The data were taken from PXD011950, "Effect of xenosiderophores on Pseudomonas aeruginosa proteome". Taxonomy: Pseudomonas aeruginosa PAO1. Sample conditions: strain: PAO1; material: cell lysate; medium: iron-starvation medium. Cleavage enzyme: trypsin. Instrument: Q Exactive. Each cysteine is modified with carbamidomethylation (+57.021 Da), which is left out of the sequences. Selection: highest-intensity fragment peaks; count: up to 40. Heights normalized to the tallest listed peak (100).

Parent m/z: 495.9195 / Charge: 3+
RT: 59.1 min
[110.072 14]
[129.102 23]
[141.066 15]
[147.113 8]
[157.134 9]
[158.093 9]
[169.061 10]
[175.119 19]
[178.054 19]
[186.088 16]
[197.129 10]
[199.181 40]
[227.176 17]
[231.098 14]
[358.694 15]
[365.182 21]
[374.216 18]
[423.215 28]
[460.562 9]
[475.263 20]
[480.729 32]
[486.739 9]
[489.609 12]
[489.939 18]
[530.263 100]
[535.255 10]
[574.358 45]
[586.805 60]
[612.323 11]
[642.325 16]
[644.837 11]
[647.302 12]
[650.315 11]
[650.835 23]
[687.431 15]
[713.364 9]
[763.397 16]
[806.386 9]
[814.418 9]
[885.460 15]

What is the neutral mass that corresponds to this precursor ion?
First m/z − 1.00728, then × 3: 1484.737 Da.

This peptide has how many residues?
13 residues in total.

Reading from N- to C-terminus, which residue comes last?
R = arginine.

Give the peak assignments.
158.093 is a2; 169.061 is b2-NH3; 175.119 is y1; 186.088 is b2; 358.694 is y6^2; 374.216 is y3; 423.215 is y7^2; 480.729 is y8^2; 530.263 is y9^2; 586.805 is y10^2; 642.325 is y11-NH3^2; 650.835 is y11^2

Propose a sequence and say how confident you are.
ANQIVDEARDQAR
Probability correct: 0.99
Competing matches: none in contention

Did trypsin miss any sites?
Missed after R9; count 1.

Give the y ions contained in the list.
y1, y3, y6, y7, y8, y9, y10 and y11.

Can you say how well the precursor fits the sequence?
Error in ppm: +2.4 (calculated m/z 495.9183).

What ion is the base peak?
m/z 530.263 is due to y9^2, that is, the last 9 residues (VDEARDQAR), charge 2+.